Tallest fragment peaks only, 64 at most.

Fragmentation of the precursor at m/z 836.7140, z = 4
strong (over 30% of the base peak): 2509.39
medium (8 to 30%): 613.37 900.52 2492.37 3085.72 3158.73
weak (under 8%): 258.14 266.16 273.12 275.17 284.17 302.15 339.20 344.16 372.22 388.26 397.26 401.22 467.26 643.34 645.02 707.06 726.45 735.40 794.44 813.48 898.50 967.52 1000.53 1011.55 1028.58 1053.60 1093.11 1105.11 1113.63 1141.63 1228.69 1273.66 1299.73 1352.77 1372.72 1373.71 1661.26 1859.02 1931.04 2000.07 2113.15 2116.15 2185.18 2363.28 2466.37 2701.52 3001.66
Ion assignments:
258.14 b3
273.12 SGQ internal
275.17 y2
339.20 QIP internal
344.16 ASGQ internal
388.26 y3
467.26 PQLQ internal
613.37 y5
643.34 b7
726.45 y6
813.48 y7
900.52 y8
1011.55 y9-NH3
1028.58 y9
1228.69 y11
1299.73 y12
2116.15 b20
2185.18 b21-H2O
2363.28 y21
2701.52 y24
Sequences that fit:
1. SVASGQIPLKDSDRVLQHLASIQSSLPQLQK - probable
PTMs: none
Chemical formula: C145H247N43O47
Share of listed intensity explained: 33%
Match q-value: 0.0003
Source protein: Uncharacterized protein (NVIE_010770, A0A060HF91)
Neutral mass: 3342.827 Da
Order not fixed by the main ion series: S1-A3, S4-I7, P8-K10, D11-L19, S21-I22, P27-Q28, Q30-K31

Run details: This sample is of Nitrososphaera viennensis EN76 origin. Sample conditions: strain: EN76; material: cells; treatment: copper limitation (TETA chelator); time: 13 days; extract: TRIzol protein extract. Cleaved with trypsin. The spectra were recorded on Q Exactive Plus. The peak lists were processed by MaxQuant, which moves fragments of known charge to their 1+ m/z.